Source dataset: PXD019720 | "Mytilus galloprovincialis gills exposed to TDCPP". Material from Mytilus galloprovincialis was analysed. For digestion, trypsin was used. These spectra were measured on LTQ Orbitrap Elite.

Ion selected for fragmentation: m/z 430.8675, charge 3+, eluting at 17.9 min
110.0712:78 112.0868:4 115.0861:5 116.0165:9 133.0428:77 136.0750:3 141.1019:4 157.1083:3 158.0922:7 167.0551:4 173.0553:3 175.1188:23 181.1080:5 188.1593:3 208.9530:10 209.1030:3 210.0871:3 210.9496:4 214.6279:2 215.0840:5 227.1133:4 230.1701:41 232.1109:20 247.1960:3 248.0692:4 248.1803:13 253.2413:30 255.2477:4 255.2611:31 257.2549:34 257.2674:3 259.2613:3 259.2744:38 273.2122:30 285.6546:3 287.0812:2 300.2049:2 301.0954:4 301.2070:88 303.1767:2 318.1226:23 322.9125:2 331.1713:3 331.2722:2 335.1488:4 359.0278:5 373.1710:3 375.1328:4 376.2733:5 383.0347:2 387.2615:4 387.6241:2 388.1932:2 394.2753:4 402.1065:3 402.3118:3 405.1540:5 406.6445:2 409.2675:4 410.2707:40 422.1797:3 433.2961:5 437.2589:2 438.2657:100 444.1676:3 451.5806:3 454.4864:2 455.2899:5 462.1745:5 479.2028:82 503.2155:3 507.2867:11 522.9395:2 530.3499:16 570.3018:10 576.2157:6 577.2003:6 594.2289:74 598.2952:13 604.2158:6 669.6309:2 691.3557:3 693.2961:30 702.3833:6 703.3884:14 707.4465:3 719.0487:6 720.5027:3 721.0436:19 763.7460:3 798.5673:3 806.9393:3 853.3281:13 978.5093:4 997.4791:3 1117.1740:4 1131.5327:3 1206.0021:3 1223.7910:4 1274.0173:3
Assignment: [TMT6plex]-AHC[Carbamidomethyl]VDGSC[Carbamidomethyl]R (99%)
Mods: a TMT 6/10/11-plex tag on the N-terminus, carbamidomethylation on C3 and carbamidomethylation on C8; Elemental formula: C47[13C]4H84N17[15N]O17S2; Theoretical neutral mass: 1289.5808 Da; Intensity explained: 63%; Backbone bonds with an ion: 8 of 8; Protein match: Serine protease B (A0A0H3W754)
Fragment annotation: y1 at 175.1188, y2 at 335.1488, y3 at 422.1797, y4 at 479.2028, y5 at 594.2289, y6 at 693.2961, y7 at 853.3281, b1 at 301.2070, b2 at 438.2657, b3 at 598.2952, y1-H2O at 157.1083, y1-NH3 at 158.0922, y2-NH3 at 318.1226, y3-NH3 at 405.1540, y4-NH3 at 462.1745, y5-H2O at 576.2157, y5-NH3 at 577.2003, a1 at 273.2122, a2 at 410.2707, a3 at 570.3018, internal DG at 173.0553, internal SC[Carbamidomethyl] at 248.0692, internal C[Carbamidomethyl]VD at 375.1328, imm(H) at 110.0712, imm(R-NH3) at 112.0868, imm(C(cam)) at 133.0428, intact tag at 230.1701